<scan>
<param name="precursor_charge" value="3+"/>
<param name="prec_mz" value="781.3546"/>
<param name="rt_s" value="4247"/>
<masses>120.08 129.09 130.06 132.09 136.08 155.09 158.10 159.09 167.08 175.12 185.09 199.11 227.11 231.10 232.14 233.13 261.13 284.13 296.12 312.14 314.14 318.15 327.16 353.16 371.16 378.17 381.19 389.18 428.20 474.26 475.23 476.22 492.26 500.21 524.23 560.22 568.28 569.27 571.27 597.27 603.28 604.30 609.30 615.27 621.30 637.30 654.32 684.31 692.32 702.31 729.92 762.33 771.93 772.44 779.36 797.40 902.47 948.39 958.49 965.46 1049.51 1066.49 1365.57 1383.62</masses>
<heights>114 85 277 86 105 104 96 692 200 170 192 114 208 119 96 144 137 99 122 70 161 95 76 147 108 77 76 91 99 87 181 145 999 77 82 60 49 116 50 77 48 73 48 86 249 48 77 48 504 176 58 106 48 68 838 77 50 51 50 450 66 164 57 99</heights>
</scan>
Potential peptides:
  GSPSFGPESISTETWSAEPYGR [probable, 90%]
Elemental formula: C103H148N26O37 | Calculated monoisotopic mass: 2341.0499 Da | Error: -3.4 ppm | Explained intensity: 61% | Backbone bonds with an ion: 10 of 21 | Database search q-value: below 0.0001 | From protein: Transketolase (Cgl1574, Q8NQ65) | Position in protein: 391-412 | Species: Corynebacterium glutamicum | Measured neutral mass: 2341.042 Da
Assigned peaks:
- y4, 492.26
- y7, 779.36
- imm(W), 159.09
- y6, 692.32
- y8, 965.46
- y5, 621.30
- int SP-H2O, 167.08
- int SP, 185.09
- y4-NH3, 475.23
- y1, 175.12
- y9, 1066.49
- b5, 476.22
- int TE, 231.10
- imm(F), 120.08
- y7-NH3, 762.33
- imm(Y), 136.08
- y12, 1383.62
- y2, 232.14
- y1-NH3, 158.10
- int PYG, 318.15
- int PSFGPE, 615.27
- y3-NH3, 378.17
- y5-H2O, 603.28

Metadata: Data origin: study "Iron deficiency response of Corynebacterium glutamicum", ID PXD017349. Organism(s): Corynebacterium glutamicum ATCC 13032. Experimental condition: strain: ATCC 13032; genotype: wild type; material: cells; medium: glucose minimal medium; time: late exponential phase; treatment: regular iron; dose: 36 µM iron. Proteins were digested with trypsin. Instrument used: TripleTOF 6600.